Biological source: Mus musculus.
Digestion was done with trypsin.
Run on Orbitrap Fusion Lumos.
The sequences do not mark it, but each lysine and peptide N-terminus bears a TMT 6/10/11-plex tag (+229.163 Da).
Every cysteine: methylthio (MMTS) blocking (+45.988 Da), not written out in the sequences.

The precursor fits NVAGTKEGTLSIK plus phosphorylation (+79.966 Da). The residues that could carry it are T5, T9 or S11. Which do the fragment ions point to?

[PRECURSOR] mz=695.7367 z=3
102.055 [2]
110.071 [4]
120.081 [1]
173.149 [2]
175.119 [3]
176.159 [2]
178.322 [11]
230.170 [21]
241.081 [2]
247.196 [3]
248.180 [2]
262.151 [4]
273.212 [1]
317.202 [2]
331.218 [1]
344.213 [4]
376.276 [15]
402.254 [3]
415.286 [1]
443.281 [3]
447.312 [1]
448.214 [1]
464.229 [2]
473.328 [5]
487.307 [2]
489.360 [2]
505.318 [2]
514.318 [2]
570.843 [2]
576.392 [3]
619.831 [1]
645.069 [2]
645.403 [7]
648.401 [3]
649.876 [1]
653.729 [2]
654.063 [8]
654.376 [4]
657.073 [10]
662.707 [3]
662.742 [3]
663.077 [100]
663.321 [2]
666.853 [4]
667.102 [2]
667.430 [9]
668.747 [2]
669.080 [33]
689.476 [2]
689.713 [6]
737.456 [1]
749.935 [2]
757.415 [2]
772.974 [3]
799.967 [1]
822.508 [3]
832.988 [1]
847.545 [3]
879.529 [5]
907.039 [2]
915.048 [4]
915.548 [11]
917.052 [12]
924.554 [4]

The modification is located at T5, i.e. NVAGT[+79.9663]KEGTLSIK. b7(2+) at 619.831, y8(2+) at 667.430 and y6 at 847.545: consistent with T5, not with T9. A modification at T5 accounts for y3 at 576.392, y8(2+) at 667.430 and y6 at 847.545, whereas one at S11 does not.

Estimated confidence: 0.99
Interpreted peaks: 102.055 E immonium, 230.170 cleaved tag, 344.213 b1, 376.276 y1, 415.286 a2, 443.281 b2, 487.307 internal KE, 489.360 y2, 514.318 b3, 570.843 b7-H3PO4(2+), 576.392 y3, 619.831 b7(2+), 649.876 b9-H3PO4(2+), 654.376 b5-H3PO4, 663.077 parent-H3PO4(3+), 667.430 y8(2+), 689.476 y4, 737.456 y10-H3PO4(2+), 749.935 b11-H3PO4(2+), 772.974 y11-H3PO4(2+), 822.508 y12-H3PO4(2+), 847.545 y6